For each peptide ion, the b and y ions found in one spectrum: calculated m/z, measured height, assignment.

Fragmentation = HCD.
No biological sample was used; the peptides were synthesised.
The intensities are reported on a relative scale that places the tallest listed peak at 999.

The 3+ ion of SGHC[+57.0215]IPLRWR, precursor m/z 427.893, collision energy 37
145.061 50 b2
175.119 270 y1
282.120 100 b3
315.695 30 y4^2
361.198 130 y2
364.222 450 y5^2
420.764 240 y6^2
442.150 60 b4
500.779 999 y7^2
517.299 10 y3
555.234 20 b5
569.309 100 y8^2
597.819 50 y9^2
630.383 20 y4
727.436 250 y5
840.520 10 y6
1000.551 20 y7

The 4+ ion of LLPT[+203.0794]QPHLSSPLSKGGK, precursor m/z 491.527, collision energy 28
147.113 40 y1
204.134 50 y2
227.175 999 b2
261.156 210 y3
343.713 170 y7^2
387.229 20 y8^2
389.251 70 y4
476.283 140 y5
487.287 40 y10^2
555.817 120 y11^2
579.644 60 y15^3
589.367 40 y6
595.824 50 b9^2
604.343 709 y12^2
668.373 240 y13^2
686.420 290 y7
773.452 160 y8
820.436 20 y14^2
860.484 370 y9
973.568 150 y10
1110.627 40 y11
1207.679 420 y12

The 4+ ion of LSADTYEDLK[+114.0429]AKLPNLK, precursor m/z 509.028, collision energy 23
201.123 100 b2
356.739 20 y6^2
380.248 20 y9^3
387.187 60 b4
392.258 30 y7^2
418.591 40 y10^3
461.605 30 y11^3
471.293 60 y4
488.235 260 b5
513.327 130 y8^2
515.959 60 y12^3
549.642 60 y13^3
569.869 160 y9^2
584.377 30 y5
587.984 70 y14^3
611.663 220 y15^3
627.382 839 y10^2
629.667 10 b16^3
640.674 440 y16^3
651.298 110 b6
691.904 999 y11^2
712.472 20 y6
773.435 180 y12^2
780.341 10 b7
783.509 20 y7
823.959 110 y13^2
881.473 130 y14^2
895.368 30 b8

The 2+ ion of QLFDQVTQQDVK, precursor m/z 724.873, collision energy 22
147.113 238 y1
242.150 333 b2
246.181 166 y2
361.208 143 y3
389.218 143 b3
473.254 48 y8^2
489.267 190 y4
504.245 143 b4
530.767 48 y9^2
604.301 190 y10^2
617.325 214 y5
632.304 48 b5
718.373 999 y6
731.372 119 b6
817.441 380 y7
832.420 48 b7
945.500 214 y8
960.479 24 b8
1060.527 357 y9
1088.537 24 b9
1203.564 48 b10
1207.595 547 y10
1302.632 48 b11

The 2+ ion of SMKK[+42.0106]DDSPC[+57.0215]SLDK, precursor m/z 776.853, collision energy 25
147.113 90 y1
262.140 130 y2
517.280 260 b4
632.307 120 b5
667.816 999 y11^2
703.800 100 b12^2
719.339 230 y6
747.334 360 b6
806.371 579 y7
834.366 100 b7
921.398 150 y8
1036.425 500 y9
1206.531 569 y10
1334.626 90 y11
1406.593 100 b12

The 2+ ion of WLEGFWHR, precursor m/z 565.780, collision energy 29
175.119 110 y1
300.171 180 b2
312.178 70 y2
351.677 10 y5^2
416.198 40 y6^2
429.213 50 b3
472.741 80 y7^2
498.257 90 y3
645.326 50 y4
702.347 370 y5
831.390 999 y6
944.474 290 y7